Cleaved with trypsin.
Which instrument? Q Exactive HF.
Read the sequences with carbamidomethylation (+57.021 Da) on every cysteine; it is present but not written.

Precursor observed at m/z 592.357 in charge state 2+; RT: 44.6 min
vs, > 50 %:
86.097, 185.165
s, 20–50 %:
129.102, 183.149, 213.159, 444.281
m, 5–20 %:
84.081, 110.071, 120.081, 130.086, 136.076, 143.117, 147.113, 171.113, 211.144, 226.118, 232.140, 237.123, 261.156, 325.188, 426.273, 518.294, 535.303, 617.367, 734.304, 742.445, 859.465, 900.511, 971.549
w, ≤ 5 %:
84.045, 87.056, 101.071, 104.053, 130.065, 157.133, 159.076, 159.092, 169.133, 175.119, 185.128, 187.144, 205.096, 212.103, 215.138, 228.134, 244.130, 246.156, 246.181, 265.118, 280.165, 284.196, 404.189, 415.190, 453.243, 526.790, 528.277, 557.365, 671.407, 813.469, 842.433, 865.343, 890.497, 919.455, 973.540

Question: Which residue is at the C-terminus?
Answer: K (lysine).

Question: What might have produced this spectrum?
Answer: VIASAANIPTVK [high]

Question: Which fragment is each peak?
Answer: immonium K-NH3 84.081, immonium L/I 86.097, immonium N 87.056, y1-H2O 129.102, y1-NH3 130.086, y1 147.113, internal-IA-CO 157.133, internal-AS 159.076, internal-IP-CO 183.149, internal-IA 185.128, a2 185.165, internal-IP 211.144, b2 213.159, internal-NI 228.134, y2 246.181, b3 284.196, internal-NIP 325.188, y4-H2O 426.273, y4 444.281, y5 557.365, y6 671.407, y7 742.445, y9 900.511, y10 971.549

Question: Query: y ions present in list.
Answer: y1, y2, y4, y5, y6, y7, y9 and y10.